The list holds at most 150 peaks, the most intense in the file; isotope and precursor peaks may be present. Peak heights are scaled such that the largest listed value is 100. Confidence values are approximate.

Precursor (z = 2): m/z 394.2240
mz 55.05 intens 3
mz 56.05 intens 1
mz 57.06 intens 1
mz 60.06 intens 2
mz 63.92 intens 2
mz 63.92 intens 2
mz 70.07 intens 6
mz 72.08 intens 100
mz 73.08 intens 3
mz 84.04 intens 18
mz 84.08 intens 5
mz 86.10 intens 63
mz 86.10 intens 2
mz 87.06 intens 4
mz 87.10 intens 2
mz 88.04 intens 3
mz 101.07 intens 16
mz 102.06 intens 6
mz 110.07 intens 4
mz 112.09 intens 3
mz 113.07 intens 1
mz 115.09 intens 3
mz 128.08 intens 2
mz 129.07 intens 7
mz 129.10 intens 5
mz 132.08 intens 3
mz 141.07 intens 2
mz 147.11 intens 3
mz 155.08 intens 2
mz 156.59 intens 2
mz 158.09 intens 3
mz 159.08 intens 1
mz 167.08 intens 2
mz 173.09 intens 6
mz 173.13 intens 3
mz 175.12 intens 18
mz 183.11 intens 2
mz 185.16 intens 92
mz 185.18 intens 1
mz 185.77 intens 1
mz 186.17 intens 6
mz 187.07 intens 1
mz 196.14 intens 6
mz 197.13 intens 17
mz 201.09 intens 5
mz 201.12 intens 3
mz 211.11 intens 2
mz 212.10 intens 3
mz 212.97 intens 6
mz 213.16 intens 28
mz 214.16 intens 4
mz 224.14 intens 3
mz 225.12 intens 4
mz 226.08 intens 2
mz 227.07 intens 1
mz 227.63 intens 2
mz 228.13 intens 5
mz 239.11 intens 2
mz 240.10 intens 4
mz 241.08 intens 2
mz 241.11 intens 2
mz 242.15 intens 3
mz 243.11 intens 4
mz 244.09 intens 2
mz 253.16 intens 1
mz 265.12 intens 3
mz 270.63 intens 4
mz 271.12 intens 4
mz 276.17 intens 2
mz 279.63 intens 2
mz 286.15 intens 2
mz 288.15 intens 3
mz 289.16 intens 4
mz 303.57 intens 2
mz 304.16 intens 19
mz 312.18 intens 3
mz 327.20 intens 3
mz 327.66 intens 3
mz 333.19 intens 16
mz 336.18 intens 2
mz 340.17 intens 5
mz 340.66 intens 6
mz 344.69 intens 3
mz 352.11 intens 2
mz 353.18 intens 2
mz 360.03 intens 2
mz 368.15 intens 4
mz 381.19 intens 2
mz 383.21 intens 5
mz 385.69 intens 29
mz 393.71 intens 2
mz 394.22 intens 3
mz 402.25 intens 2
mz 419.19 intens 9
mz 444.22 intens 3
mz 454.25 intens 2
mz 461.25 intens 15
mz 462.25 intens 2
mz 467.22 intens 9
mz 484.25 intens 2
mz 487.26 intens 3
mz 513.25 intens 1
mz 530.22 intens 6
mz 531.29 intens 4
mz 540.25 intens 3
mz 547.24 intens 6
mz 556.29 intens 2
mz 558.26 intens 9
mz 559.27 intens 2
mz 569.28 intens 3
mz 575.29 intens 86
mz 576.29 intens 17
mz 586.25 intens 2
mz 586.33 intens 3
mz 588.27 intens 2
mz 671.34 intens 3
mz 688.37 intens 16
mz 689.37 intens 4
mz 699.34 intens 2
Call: VLNQGTR
Confidence: 0.99
Elemental formula: C32H58N12O11
Error: -1.7 ppm
Share of listed intensity explained: 63%
Backbone bonds with an ion: 6 of 6
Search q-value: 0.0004
Species: Bos taurus
Precursor neutral mass: 786.433 Da
Order not fixed by the main ion series: none
Peaks accounted for: 72.08 (imm. V); 73.08 (imm. V isotope); 84.04 (imm. Q-NH3); 86.10 (imm. L/I); 87.06 (imm. N); 87.10 (imm. L/I isotope); 101.07 (imm. Q); 112.09 (imm. R-NH3); 158.09 (y1-NH3); 175.12 (y1); 185.16 (a2); 186.17 (a2 isotope); 213.16 (b2); 228.13 (int LN); 243.11 (int NQ); 276.17 (y2); 279.63 (y5-NH3++); 288.15 (y5++); 327.20 (b3); 333.19 (y3); 336.18 (y6-NH3++); 344.69 (y6++); 394.22 (prec++); 444.22 (y4-NH3); 461.25 (y4); 462.25 (y4 isotope); 558.26 (y5-NH3); 559.27 (y5-NH3 isotope); 575.29 (y5); 576.29 (y5 isotope); 671.34 (y6-NH3); 688.37 (y6); 689.37 (y6 isotope)

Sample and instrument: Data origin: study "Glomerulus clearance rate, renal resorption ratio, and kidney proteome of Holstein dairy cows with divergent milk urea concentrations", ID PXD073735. The sample comes from Bos taurus. Conditions of this sample: strain: German Holstein; material: kidney cortex and medulla; medium: total mixed ration, 15% crude protein. For digestion, trypsin was used. MS/MS acquired on Q Exactive HF.